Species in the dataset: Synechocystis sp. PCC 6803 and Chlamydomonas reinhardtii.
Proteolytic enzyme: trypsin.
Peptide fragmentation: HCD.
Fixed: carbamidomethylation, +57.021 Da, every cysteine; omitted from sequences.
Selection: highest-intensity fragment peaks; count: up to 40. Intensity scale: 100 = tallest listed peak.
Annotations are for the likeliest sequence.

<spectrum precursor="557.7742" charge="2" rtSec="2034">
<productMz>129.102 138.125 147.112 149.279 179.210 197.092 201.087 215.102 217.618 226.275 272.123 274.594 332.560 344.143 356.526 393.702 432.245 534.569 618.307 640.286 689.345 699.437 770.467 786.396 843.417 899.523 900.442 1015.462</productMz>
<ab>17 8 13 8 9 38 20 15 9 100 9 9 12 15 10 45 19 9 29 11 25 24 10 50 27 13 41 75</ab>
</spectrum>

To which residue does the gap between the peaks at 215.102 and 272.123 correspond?
The step is 57.021; glycine (G) has residue mass 57.021 and matches it.

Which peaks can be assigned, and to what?
147.112 [y1]; 432.245 [y4]; 618.307 [y6]; 689.345 [y7]; 786.396 [y8]; 393.702 [y8 2+]; 843.417 [y9]; 900.442 [y10]; 1015.462 [y11]; 215.102 [b2]; 272.123 [b3]; 129.102 [y1-H2O]; 197.092 [b2-H2O]

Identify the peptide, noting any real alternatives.
#1 VN[+0.9840]GGPAGEGLDK: 0.99

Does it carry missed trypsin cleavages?
No, none.

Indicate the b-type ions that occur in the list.
b2 and b3.

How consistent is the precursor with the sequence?
The mass error is +3.3 ppm, as the calculated m/z is 557.7724.

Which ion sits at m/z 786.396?
The ion at m/z 786.396 is y8, corresponding to the last 8 residues (PAGEGLDK), charge 1+.